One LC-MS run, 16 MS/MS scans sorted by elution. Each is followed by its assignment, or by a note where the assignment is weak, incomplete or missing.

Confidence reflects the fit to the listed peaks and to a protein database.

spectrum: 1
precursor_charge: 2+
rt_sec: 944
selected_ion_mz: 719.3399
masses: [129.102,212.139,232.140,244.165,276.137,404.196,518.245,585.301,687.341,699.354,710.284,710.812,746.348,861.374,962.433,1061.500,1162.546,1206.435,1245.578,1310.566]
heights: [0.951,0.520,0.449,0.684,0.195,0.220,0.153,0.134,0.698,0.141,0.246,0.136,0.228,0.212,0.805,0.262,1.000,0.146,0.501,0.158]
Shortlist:
#1 KM(+15.99)TVTDQ(+0.98)VNC(+57.02)PK - 95%
Labelled peaks: y1-H2O 129.10, b2-CH4SO 212.14, y2 244.17, b2 276.14, y3 404.20, y4 518.25, precursor-CH4SO++ 687.34, precursor-NH3++ 710.81, y6 746.35, y7 861.37, y8 962.43, y9 1061.50, y10 1162.55, y11-CH4SO 1245.58

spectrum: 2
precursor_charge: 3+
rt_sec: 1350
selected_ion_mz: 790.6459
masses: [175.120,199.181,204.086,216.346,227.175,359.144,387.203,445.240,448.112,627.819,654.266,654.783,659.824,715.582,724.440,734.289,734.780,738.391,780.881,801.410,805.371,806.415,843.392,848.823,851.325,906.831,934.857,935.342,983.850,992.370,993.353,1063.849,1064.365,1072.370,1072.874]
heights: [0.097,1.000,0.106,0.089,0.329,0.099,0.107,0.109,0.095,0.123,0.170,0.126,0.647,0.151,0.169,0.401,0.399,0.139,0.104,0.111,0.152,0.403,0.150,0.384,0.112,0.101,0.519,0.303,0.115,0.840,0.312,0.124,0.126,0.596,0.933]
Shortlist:
#1 LLC(+57.02)N(+0.98)GDNDC(+57.02)GDQSDEANC(+57.02)RR - 25%
Labelled peaks: y1 175.12, a2 199.18, b2 227.18, b3 387.20, internal C(+57.02)N(+0.98)GD 448.11, y11++ 654.27, y12++ 734.29, y6 805.37, y14++ 848.82, y16++ 934.86, y17-NH3++ 983.85, y17++ 992.37, y18-NH3++ 1063.85, y18++ 1072.37, y18++ iso1 1072.87

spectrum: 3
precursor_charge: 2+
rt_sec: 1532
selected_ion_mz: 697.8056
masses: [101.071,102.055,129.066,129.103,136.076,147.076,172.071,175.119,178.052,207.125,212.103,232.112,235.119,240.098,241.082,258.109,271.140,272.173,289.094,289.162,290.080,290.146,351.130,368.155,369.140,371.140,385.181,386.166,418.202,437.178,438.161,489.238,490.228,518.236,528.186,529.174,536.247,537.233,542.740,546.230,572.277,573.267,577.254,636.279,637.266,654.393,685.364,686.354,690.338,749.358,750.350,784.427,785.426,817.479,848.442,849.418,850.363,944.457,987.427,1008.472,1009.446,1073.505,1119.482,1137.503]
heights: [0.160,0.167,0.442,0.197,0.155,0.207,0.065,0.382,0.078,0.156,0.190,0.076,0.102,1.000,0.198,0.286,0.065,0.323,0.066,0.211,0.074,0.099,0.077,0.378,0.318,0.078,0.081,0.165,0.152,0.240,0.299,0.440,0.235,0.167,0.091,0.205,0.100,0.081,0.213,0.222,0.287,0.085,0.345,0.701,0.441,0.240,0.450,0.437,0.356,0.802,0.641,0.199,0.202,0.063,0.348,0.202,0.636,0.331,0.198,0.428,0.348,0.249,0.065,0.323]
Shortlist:
#1 EQQC(+57.02)VIM(+15.99)AEN(+0.98)R - 70%
Labelled peaks: imm Q 101.07, a1 102.06, y1 175.12, b2-H2O 240.10, b2-NH3 241.08, b2 258.11, y2 290.15, b3-H2O 368.16, b3-NH3 369.14, b3 386.17, y4 490.23, b4-H2O 528.19, b4-NH3 529.17, y5-CH4SO 573.27, y5 637.27, y6 750.35, y7 849.42, y8 1009.45, y9-CH4SO 1073.51, y9-H2O 1119.48, y9 1137.50

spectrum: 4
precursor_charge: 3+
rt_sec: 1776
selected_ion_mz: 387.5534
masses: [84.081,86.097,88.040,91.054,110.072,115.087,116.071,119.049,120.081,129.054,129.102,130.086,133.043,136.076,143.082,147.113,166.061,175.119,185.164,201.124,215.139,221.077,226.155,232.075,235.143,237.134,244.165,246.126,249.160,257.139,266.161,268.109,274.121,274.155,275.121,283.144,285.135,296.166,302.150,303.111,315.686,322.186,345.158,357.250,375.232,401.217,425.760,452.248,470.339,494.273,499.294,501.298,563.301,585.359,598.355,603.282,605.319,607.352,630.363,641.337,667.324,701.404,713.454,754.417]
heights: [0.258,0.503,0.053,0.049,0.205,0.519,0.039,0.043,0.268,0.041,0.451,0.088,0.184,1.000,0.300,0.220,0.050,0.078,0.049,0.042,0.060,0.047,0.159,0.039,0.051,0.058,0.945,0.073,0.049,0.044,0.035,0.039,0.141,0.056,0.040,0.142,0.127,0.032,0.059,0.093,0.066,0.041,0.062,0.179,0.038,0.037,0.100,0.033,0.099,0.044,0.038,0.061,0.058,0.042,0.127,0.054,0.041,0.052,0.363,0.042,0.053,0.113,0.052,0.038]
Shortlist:
#1 YFHKLN(+0.98)IPK - 98%
Labelled peaks: imm K-NH3 84.08, imm L/I 86.10, imm H 110.07, imm F 120.08, y1-H2O 129.10, y1-NH3 130.09, imm Y 136.08, y1 147.11, y2-H2O 226.16, y2 244.17, internal FH-CO 257.14, internal HK 266.16, a2 283.14, internal FH 285.14, y3 357.25, y7++ 425.76, internal HKLN(+0.98) 494.27, y8++ 499.29, y5 585.36, y6 713.45

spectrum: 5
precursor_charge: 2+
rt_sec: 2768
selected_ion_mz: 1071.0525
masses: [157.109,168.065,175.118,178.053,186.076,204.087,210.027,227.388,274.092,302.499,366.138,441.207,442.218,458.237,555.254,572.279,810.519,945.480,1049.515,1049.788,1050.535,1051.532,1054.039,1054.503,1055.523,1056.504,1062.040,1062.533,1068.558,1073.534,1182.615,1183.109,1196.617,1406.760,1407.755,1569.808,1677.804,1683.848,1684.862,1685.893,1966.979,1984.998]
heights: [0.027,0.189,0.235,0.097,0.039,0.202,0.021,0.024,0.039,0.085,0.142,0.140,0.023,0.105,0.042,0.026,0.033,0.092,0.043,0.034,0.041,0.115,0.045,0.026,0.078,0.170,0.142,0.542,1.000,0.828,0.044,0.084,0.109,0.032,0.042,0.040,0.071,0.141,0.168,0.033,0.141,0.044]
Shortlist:
#1 RGHLFLQTDQPIYNPGQ(+0.98)R - 90%
Labelled peaks: y1-H2O 157.11, y1 175.12, y4-NH3 441.21, y4 458.24, y5-NH3 555.25, y5 572.28, y8 945.48, b9-H2O 1050.54, b9-NH3 1051.53, y9-NH3 1056.50, precursor-H2O++ 1062.04, precursor-NH3++ 1062.53, b9 1068.56, y9 1073.53, b10 1196.62, b12 1406.76, b12 iso1 1407.76, b13 1569.81, y14 1677.80, b14 1683.85, b14 iso1 1684.86, b17 1966.98, y17 1985.00

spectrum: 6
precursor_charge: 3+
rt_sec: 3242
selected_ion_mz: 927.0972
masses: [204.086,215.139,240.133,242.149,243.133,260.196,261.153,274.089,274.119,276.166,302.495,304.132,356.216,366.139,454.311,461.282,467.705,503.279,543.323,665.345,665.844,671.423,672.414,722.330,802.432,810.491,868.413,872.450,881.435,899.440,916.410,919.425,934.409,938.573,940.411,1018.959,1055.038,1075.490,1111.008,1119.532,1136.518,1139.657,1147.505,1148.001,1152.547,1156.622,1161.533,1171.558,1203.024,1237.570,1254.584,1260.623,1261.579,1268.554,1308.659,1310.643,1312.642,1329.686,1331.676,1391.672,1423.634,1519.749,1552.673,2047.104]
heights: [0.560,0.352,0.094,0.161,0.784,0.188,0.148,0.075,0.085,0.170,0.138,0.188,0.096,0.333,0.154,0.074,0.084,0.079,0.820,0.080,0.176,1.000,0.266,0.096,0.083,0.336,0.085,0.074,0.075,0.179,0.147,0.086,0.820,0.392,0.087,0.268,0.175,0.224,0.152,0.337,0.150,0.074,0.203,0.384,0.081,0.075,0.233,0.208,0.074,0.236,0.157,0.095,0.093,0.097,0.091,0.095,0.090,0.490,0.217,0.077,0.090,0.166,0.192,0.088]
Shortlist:
#1 LELQGC(+57.02)EVN(+0.98)GC(+57.02)STPLGMENGKIENK selected as M+1 - 85%
Labelled peaks: a2 215.14, b2 243.13, y2 261.15, b3 356.22, y4 503.28, y12++ 665.35, y12++ iso1 665.84, y7 802.43, y17-H2O++ 916.41, y10 1119.53, y21++ 1148.00, y22-H2O++ 1203.02, y23++ 1268.55, y12-NH3 1312.64, y12 1329.69

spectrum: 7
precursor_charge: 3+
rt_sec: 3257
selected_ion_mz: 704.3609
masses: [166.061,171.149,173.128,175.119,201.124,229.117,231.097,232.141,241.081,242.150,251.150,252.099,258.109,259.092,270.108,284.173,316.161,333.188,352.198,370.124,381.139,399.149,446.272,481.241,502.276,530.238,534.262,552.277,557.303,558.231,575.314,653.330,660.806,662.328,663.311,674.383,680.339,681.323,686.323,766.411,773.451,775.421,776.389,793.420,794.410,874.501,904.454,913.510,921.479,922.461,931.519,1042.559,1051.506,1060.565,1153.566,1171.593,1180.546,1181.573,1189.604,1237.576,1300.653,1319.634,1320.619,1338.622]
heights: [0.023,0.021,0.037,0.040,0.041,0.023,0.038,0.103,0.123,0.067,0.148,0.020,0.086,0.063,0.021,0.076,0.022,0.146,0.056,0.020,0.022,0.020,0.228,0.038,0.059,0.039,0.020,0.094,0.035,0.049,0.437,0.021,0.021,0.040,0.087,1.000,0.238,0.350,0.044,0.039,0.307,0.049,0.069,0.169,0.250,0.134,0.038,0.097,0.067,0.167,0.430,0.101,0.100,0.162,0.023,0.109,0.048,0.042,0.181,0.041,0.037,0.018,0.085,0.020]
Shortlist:
#1 LHTEAQIQ(+0.98)EEGTVVELTGR - 90%
#2 LHTEAQ(+0.98)IQEEGTVVELTGR - 5%
Labelled peaks (first sequence): internal TV-CO 173.13, y1 175.12, internal TV 201.12, internal VE 229.12, internal TE 231.10, y2 232.14, internal Q(+0.98)E-H2O 241.08, internal QI 242.15, b2 251.15, internal Q(+0.98)E 259.09, y3-NH3 316.16, y3 333.19, b3 352.20, y4 446.27, b4 481.24, b5-H2O 534.26, b5 552.28, y5-H2O 557.30, y5 575.31, b12-H2O++ 660.81, b6-H2O 662.33, b6-NH3 663.31, y6 674.38, b6 680.34, y7 773.45, b7-NH3 776.39, b7 793.42, y8 874.50, b8-H2O 904.45, y9-H2O 913.51, b8 922.46, y9 931.52, y10-H2O 1042.56, b9 1051.51, y10 1060.57, y11-H2O 1171.59, b10 1180.55, y11 1189.60, b11 1237.58, b12 1338.62

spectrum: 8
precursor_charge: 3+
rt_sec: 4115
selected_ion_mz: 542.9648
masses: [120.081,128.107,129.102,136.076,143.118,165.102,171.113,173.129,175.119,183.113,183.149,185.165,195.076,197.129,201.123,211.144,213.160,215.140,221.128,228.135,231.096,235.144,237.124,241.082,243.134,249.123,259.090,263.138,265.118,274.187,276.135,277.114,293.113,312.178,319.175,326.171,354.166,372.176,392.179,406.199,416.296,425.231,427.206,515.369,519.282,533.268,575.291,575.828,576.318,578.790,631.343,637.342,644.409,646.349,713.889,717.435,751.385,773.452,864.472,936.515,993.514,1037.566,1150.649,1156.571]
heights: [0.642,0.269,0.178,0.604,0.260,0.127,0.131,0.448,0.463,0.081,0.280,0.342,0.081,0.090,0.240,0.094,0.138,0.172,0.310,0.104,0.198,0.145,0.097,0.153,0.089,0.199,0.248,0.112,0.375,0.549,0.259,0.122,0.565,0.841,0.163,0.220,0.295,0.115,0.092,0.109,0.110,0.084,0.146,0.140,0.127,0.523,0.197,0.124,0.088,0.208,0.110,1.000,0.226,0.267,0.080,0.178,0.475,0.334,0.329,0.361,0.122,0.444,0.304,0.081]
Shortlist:
#1 VTFQ(+0.98)LTYEEVLKR - 80%
#2 VTFQLTYEEVLKR selected as M+1 - 15%
Labelled peaks (first sequence): imm F 120.08, imm Y 136.08, a2 173.13, y1 175.12, b2-H2O 183.11, b2 201.12, y3 416.30, y4 515.37, y8++ 519.28, y9++ 575.83, y10-H2O++ 631.34, y5 644.41, y11++ 713.89, y6 773.45, y7 936.52, y8 1037.57, y9 1150.65

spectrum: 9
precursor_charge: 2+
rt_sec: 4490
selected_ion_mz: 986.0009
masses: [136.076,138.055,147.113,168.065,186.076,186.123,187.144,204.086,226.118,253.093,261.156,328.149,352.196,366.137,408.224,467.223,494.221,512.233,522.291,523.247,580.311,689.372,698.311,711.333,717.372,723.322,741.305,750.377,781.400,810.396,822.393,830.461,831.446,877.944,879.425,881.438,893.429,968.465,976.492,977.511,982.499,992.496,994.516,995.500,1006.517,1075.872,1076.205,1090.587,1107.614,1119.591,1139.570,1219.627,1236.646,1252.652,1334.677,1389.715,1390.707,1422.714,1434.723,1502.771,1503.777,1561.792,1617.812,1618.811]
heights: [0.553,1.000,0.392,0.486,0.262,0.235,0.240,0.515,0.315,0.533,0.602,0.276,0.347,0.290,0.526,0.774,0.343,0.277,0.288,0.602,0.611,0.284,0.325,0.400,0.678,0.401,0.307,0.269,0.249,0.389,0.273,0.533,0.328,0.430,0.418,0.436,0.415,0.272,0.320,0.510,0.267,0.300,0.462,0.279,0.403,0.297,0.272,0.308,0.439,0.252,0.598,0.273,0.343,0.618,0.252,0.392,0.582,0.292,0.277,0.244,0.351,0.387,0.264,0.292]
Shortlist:
#1 TIHDLHLFIEN(+0.98)IDFNK selected as M+1 - 90%
Labelled peaks: y1 147.11, a2 187.14, y2 261.16, b3 352.20, y3 408.22, b4 467.22, y4 523.25, b5 580.31, a6 689.37, b6 717.37, b7 830.46, precursor-H2O++ 976.49, b8 977.51, b9 1090.59, b10 1219.63, b11 1334.68, y11 1390.71, y12 1503.78, y13 1618.81

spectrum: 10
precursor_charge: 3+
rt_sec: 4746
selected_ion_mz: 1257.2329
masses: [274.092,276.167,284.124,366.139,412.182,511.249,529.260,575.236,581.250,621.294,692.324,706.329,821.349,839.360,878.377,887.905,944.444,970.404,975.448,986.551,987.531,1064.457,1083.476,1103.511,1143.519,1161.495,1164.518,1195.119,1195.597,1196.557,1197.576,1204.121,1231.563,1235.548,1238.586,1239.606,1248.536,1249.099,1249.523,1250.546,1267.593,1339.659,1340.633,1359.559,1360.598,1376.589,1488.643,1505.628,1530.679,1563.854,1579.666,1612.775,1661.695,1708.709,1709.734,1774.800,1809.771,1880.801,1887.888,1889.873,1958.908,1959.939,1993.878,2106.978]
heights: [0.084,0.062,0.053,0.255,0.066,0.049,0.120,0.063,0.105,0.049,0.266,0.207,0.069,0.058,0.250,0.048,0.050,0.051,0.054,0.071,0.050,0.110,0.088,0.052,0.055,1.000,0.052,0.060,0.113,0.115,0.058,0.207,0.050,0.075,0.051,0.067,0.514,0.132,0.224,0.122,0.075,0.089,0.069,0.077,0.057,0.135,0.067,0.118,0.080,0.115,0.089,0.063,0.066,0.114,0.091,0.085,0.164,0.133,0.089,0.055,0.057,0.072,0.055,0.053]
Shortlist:
#1 QSSSYGPHGYGSGRSSSRGPYESGSGHSSGLGHQESR selected as M+3 - 60%
Labelled peaks: y10++ 529.26, y17++ 887.91, b10 1064.46, y23-H2O++ 1164.52, precursor-NH3+++ 1250.55, y30++ 1530.68, y17 1774.80

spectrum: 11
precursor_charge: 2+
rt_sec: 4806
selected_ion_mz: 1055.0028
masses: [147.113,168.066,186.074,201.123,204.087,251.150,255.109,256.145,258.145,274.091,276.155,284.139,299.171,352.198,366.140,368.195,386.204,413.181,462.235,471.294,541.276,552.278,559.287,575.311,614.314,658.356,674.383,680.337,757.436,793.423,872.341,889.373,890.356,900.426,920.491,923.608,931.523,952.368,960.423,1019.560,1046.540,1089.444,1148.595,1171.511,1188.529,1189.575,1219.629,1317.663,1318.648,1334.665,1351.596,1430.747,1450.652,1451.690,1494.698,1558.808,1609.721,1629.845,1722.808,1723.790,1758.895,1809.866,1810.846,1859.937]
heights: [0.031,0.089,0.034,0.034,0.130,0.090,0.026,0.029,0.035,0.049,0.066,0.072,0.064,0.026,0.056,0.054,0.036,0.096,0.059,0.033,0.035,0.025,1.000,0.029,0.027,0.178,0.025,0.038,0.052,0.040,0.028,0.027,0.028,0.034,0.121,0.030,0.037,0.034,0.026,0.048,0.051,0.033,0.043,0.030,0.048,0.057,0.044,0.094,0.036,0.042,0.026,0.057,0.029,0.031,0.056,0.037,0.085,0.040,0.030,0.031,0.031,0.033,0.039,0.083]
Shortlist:
#1 LGQSLDC(+57.02)N(+0.98)AEVYVVPWEK selected as M+1 - 90%
Labelled peaks: y1 147.11, internal SL 201.12, internal PW-CO 256.15, y2-H2O 258.15, y2 276.16, internal PW 284.14, b3 299.17, b4-H2O 368.20, b4 386.20, internal PWE 413.18, y3 462.24, y4-H2O 541.28, y4 559.29, b6 614.31, y5 658.36, b8-NH3 872.34, b8 889.37, y7 920.49, y8 1019.56, b10 1089.44, y9 1148.60, b11 1188.53, y10 1219.63, y11 1334.67, b12 1351.60, b13 1450.65, y12 1494.70, y13 1609.72, y14 1722.81

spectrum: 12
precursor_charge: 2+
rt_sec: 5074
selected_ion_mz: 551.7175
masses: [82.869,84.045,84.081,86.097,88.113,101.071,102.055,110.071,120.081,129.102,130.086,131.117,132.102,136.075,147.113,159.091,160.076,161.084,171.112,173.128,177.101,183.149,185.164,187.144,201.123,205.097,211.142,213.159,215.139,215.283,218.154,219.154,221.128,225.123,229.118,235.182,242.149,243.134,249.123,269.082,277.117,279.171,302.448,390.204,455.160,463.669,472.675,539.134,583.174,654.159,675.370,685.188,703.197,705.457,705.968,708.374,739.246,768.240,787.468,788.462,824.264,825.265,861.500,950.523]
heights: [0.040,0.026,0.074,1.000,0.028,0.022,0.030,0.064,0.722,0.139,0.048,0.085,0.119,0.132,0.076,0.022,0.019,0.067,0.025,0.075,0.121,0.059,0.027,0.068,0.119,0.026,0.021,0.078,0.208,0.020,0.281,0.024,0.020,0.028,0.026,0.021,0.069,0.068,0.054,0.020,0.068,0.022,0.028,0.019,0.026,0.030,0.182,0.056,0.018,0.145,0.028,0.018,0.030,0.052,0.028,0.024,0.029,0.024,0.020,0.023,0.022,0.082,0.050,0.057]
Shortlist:
#1 LQDEDLGFL plus an iron(III) ion in place of three protons (+52.911 Da), site not determined - 60%
Labelled peaks: imm E-H2O 84.05, imm L/I 86.10, imm Q 101.07, imm E 102.06, imm F 120.08, y1 132.10, internal LG 171.11, internal GF-CO 177.10, internal DL-CO 201.12, internal GF 205.10, b2-NH3 225.12, internal DL 229.12, b2 242.15, y2 279.17, b4 539.13, b5 654.16, b7 824.26

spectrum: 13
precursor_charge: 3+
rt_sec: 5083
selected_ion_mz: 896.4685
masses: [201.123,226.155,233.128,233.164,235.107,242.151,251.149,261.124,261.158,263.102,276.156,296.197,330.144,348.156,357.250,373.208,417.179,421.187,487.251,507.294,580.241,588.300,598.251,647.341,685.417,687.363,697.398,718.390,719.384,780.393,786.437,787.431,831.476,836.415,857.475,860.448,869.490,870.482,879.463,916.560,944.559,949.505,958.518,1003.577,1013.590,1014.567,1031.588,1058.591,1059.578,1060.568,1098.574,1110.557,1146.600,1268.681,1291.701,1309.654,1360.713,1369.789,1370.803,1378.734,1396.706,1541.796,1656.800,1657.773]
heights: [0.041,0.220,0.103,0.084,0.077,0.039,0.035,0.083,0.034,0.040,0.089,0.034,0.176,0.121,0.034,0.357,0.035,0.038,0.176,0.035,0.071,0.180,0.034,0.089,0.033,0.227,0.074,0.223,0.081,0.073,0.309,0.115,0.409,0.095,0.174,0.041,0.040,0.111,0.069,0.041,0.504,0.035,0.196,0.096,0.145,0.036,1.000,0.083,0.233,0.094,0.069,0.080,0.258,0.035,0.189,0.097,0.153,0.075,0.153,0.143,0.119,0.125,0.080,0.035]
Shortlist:
#1 (+42.01)-RYTIAALLSPYSYSTTAVVTNPKE - 40%
Labelled peaks: internal LS 201.12, internal PK 226.16, internal PY-CO 233.13, internal PY 261.12, y2 276.16, internal SPY-H2O 330.14, internal SPY 348.16, y3 373.21, y4 487.25, b9-H2O++ 507.29, y5 588.30, internal PYSYS 598.25, b5 647.34, y6 687.36, b6 718.39, y14++ 780.39, y7 786.44, b7 831.48, y8 857.48, a8 916.56, b8 944.56, y9 958.52, b9-H2O 1013.59, b9-NH3 1014.57, b9 1031.59, y10 1059.58, y11 1146.60, b11 1291.70, y12 1309.65, b12-H2O 1360.71, b12 1378.73, y13 1396.71, b13 1541.80, y15 1656.80

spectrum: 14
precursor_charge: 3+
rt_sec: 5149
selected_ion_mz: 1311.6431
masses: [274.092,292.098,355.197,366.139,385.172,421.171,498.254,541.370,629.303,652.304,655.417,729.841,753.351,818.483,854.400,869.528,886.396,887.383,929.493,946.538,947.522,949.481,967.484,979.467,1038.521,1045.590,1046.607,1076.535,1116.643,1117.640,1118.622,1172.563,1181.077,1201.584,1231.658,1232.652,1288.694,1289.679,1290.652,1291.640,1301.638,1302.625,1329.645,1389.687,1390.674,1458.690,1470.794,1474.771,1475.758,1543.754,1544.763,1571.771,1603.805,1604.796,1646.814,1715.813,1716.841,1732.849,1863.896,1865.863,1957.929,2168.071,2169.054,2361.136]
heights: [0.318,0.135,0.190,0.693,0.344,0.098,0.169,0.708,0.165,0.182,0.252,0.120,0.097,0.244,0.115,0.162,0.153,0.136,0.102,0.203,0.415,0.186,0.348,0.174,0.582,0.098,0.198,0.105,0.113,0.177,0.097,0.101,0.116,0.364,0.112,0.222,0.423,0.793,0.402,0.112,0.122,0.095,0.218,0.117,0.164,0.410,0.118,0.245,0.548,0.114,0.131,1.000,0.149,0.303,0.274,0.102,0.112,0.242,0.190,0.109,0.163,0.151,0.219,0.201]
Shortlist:
#1 GGASEHITTLAYQELPTADLMQEWGDAVQ(+0.98)YNPAIIK selected as M+1 - 65%
#2 GGASEHITTLAYQELPTADLMQ(+0.98)EWGDAVQYNPAIIK selected as M+1 - 25%
Labelled peaks (first sequence): internal PTAD 385.17, internal YQE 421.17, internal PTADL 498.25, y5 541.37, b7 652.30, y6 655.42, b14++ 729.84, b8 753.35, y7 818.48, b9 854.40, y8 947.52, b10-H2O 949.48, b10 967.48, b11 1038.52, y21-NH3++ 1172.56, y21++ 1181.08, b12 1201.58, y11 1232.65, y12 1289.68, b13 1329.65, b14 1458.69, y13 1475.76, b15 1571.77, y14 1604.80, y15-NH3 1715.81, y15 1732.85, y16 1863.90, y21 2361.14

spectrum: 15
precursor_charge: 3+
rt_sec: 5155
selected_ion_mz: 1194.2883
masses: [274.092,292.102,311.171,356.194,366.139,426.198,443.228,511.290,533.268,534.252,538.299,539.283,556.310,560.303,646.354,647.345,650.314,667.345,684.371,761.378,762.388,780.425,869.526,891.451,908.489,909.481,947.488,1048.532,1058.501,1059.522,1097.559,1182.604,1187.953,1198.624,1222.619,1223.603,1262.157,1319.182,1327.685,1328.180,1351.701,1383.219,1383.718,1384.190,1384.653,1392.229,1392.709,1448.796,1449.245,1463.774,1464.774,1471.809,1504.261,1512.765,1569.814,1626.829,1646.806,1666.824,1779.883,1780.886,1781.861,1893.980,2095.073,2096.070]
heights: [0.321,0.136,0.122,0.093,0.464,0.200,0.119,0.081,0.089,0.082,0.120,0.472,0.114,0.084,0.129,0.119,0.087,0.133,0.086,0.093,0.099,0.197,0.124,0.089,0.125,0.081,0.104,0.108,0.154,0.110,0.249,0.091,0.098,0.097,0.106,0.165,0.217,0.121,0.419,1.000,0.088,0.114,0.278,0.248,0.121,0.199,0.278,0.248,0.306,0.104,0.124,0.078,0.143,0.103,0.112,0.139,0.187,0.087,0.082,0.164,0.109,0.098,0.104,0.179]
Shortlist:
#1 QTVNLQLQ(+0.98)PYSLVTTLNSDLKYN(+0.98)ALDLTNNGK - 95%
Labelled peaks: b3-H2O 311.17, internal NLQ 356.19, b4-NH3 426.20, b4 443.23, y5 533.27, b5-H2O 538.30, b5-NH3 539.28, b5 556.31, y6 646.35, b6-NH3 667.35, b6 684.37, y7 761.38, b7-NH3 780.43, b8-H2O 908.49, b8-NH3 909.48, y17++ 947.49, y19++ 1048.53, y11 1223.60, y24-H2O++ 1319.18, y24++ 1328.18, y12 1351.70, y25-H2O++ 1383.72, y25-NH3++ 1384.19, y25++ 1392.71, y26++ 1449.25, y13 1464.77, y27-H2O++ 1504.26, y28++ 1569.81, y29++ 1626.83, y15 1666.82, y16 1780.89, y17 1893.98, y19 2096.07

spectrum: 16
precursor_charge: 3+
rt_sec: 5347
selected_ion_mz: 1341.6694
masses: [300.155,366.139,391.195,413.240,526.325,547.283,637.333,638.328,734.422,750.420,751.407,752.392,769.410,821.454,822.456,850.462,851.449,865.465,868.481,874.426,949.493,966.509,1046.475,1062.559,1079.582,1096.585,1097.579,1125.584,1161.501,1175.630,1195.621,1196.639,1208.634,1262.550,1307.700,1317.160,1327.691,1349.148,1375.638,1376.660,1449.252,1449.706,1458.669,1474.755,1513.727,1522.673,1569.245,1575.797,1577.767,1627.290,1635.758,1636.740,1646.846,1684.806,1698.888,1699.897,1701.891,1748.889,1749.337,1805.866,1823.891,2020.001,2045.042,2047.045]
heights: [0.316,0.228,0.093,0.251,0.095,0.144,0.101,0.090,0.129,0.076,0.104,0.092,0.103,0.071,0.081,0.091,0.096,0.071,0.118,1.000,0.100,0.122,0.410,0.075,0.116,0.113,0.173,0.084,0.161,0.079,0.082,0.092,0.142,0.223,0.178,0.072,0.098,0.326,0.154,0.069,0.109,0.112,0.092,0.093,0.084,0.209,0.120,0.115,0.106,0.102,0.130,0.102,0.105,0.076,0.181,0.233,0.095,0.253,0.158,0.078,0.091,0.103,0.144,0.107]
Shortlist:
#1 GIEILN(+0.98)QVQESLPELSNHASILIM(+15.99)LTDGDPTEGVTDR selected as M+1 - 70%
#2 GIEILNQ(+0.98)VQESLPELSNHASILIM(+15.99)LTDGDPTEGVTDR selected as M+1 - 15%
Labelled peaks (first sequence): b3 300.16, y3 391.20, b4 413.24, b5 526.33, y5 547.28, b7-H2O 751.41, b7-NH3 752.39, b7 769.41, b8-H2O 850.46, b8-NH3 851.45, b8 868.48, y8 874.43, y10 1046.48, a10 1097.58, b10 1125.58, y11 1161.50, y12 1262.55, b12-H2O 1307.70, y25-CH4SO++ 1317.16, y25++ 1349.15, y13 1375.64, y14-CH4SO 1458.67, y28++ 1513.73, y14 1522.67, y29-NH3++ 1569.25, y29++ 1577.77, y30++ 1627.29, y15 1635.76, b15-H2O 1646.85, y19 2020.00

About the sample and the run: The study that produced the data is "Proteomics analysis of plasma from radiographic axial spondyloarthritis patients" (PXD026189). The sample was obtained from Homo sapiens. Experimental condition: material: depleted plasma; treatment: adalimumab; clinical group: axial spondyloarthritis, non-responder. Proteolysis: trypsin. The instrument was Q Exactive HF.